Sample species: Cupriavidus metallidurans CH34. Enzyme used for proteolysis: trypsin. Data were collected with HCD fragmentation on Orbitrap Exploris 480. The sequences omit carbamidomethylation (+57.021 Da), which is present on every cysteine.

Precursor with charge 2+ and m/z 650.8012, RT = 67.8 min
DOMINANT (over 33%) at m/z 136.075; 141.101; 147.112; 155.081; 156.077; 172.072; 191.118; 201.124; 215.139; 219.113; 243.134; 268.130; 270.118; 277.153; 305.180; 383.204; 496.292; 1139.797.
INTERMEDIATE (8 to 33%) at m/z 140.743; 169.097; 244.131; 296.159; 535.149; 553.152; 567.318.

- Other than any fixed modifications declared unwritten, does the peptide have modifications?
  None to report.

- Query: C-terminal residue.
  Residue: histidine (H).

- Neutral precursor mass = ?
  1299.588 Da, where the mass equals 2 times (m/z − 1.00728).

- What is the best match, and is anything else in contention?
  GNSESMQALLGGH 99%

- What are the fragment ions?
  156.077 = y1; 172.072 = b2; 270.118 = y3; 383.204 = y4; 496.292 = y5; 567.318 = y6

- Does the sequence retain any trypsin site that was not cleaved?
  Missed cleavages: none.

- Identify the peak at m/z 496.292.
  It is y5 at m/z 496.292: the last 5 residues (LLGGH), charge 1+.

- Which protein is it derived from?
  Extra-cytoplasmic Solute Receptor (bug, Q1LMA5), residues 191 to 203.

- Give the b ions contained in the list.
  b2.